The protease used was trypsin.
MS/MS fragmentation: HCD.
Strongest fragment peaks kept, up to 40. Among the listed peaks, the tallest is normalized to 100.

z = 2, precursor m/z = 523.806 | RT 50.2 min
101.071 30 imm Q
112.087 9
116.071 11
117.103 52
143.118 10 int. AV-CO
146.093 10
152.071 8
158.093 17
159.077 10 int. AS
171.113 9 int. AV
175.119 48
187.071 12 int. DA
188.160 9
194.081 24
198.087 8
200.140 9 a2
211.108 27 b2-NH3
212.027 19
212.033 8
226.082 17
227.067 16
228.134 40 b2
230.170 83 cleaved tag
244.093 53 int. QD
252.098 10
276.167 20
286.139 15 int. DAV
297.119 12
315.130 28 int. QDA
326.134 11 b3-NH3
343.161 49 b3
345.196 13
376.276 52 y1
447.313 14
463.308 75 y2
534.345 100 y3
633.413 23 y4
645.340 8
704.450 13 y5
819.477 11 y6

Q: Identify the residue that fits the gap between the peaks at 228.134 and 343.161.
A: The step is 115.027; aspartate (D) has residue mass 115.027 and matches it.

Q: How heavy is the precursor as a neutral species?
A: The value is 1045.597 Da, the product of (m/z − 1.00728) and 2.

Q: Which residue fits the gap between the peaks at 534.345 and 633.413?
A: It works out to 99.068, which fits valine (V) (residue mass 99.068).

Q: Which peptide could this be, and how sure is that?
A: VQDAVASK(tmt) [99%]